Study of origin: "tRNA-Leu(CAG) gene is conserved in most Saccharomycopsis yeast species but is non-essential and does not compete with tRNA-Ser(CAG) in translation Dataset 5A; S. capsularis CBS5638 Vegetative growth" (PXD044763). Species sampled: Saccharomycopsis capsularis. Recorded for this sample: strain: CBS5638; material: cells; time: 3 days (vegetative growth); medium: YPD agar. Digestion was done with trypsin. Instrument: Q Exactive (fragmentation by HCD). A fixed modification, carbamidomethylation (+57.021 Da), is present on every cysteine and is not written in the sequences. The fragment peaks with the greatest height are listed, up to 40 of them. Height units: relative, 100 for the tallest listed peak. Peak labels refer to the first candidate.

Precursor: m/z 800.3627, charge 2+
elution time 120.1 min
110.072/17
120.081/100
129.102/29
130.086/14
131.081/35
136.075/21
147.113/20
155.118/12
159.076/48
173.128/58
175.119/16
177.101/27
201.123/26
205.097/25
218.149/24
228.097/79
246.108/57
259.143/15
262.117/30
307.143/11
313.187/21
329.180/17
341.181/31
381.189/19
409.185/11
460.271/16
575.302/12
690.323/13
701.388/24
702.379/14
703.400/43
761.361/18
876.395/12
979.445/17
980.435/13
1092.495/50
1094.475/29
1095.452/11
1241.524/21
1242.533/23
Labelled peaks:
y1 +K: 147.113
y2 +A: 218.149
y4 +IE: 460.271
y5 +D: 575.302
y6 +D: 690.323
y7 +A: 761.361
y7^2+: 381.189
y9 +SM: 979.445
y10 +D: 1094.475
y11 +F: 1241.524
y1-H2O: 129.102
y1-NH3: 130.086
y2-NH3: 201.123
y3-H2O: 329.180
b4-H2O: 341.181
immonium F: 120.081
y11 13C: 1242.533
Assignment: TASVFDSMADDIEAK
Confidence in the match: 0.99
PTMs: none; Chemical formula: C67H106N16O27S; Monoisotopic mass: 1598.7134 Da; Precursor mass error: -1.6 ppm; Backbone bonds with an ion: 9 of 14; Source protein: Lysophospholipase (DASC09_005670, A0AAV5QF51); Location: 183-197